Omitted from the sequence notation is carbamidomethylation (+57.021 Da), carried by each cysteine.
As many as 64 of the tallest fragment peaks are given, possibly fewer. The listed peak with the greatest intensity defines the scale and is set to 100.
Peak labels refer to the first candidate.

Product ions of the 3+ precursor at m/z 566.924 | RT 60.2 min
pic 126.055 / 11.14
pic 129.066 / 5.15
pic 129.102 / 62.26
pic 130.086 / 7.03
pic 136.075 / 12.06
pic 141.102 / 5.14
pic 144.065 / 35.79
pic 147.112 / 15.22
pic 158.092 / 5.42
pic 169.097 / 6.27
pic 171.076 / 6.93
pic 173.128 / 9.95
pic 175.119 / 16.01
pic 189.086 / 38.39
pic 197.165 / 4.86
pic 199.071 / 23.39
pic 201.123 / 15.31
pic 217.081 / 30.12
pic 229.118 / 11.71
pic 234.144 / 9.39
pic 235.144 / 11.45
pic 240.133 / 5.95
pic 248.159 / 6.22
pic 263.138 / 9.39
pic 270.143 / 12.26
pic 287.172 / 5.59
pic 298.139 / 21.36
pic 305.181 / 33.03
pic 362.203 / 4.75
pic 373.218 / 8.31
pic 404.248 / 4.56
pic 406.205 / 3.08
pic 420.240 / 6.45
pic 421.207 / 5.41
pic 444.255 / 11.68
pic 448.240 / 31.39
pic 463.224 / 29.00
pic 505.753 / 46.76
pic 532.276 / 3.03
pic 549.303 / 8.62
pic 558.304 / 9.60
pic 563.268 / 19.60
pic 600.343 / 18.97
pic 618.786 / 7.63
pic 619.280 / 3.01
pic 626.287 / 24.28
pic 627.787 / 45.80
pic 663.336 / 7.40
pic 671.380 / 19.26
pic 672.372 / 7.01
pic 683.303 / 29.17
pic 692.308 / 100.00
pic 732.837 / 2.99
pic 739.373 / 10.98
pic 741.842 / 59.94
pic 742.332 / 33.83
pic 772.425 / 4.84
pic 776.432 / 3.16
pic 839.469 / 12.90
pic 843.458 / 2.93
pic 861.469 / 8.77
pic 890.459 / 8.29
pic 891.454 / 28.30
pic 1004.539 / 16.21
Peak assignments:
136.075 immonium Y
158.092 y1-NH3
173.128 internal-TV-CO
175.119 y1
189.086 a2
199.071 b2-H2O
201.123 internal-TV
217.081 b2
229.118 internal-VE
298.139 b3-H2O
406.205 y4
448.240 y8++
463.224 y5
505.753 y9++
563.268 y10++
618.786 y11-H2O++
619.280 y11-NH3++
626.287 y6
627.787 y11++
683.303 y12-H2O++
692.308 y12++
732.837 y13-H2O++
739.373 y7
741.842 y13++
Best match: DTVEEDDRIYGGSSR, 99%
Modifications: none; Molecular formula: C68H107N21O30; Monoisotopic mass: 1697.7493 Da; Bond coverage: 11 of 14; Neutral mass: 1697.750 Da; Stretches of unproven order: D1-T2, G12-S14
Probably mixed in: KTTTLSGTAPAAGVAPTR (3+), giving y3 373.218, y4 444.255, y6 600.343, y7 671.380, y9 839.469, b9 861.469

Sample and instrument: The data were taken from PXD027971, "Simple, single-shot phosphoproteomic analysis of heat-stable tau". Species in the dataset: Macaca mulatta and Rattus norvegicus. The sample: material: dorsolateral prefrontal cortex; time: 19.5 years of age; age group: aged, low tau phosphorylation; extract: heat-stable fraction, total lysate (unenriched). Protein digestion was performed with trypsin. Instrument: Q Exactive.